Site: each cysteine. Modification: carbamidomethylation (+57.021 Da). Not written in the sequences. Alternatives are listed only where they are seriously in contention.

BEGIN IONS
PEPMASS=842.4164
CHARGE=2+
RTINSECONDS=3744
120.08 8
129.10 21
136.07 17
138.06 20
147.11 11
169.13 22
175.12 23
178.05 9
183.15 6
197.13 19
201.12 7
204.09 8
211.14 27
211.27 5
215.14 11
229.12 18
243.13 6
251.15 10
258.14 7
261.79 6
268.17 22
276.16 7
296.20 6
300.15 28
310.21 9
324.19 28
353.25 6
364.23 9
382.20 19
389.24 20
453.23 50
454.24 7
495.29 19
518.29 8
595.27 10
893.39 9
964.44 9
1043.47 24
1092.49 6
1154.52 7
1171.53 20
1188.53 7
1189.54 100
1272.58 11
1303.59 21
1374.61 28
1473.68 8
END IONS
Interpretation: LPVANPQACENW[Oxidation]LR
Match confidence: 70%
Neutral mass: 1682.818 Da
Peak annotations: y1 at 175.12, a2 at 183.15, b2 at 211.14, internal PVA at 268.17, b3 at 310.21, internal PVAN at 382.20, b5 at 495.29, y9^2+ at 595.27, y6 at 893.39, y7 at 964.44, y8 at 1092.49, y9-18 at 1171.53, y9 at 1189.54, y10 at 1303.59, y11 at 1374.61, y12 at 1473.68

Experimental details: The sample material stems from Homo sapiens. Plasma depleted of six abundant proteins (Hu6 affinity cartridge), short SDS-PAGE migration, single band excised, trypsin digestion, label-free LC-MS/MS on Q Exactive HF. Sample details: material: depleted plasma; treatment: adalimumab; clinical group: axial spondyloarthritis, responder. Digest: trypsin. The data come from Q Exactive HF.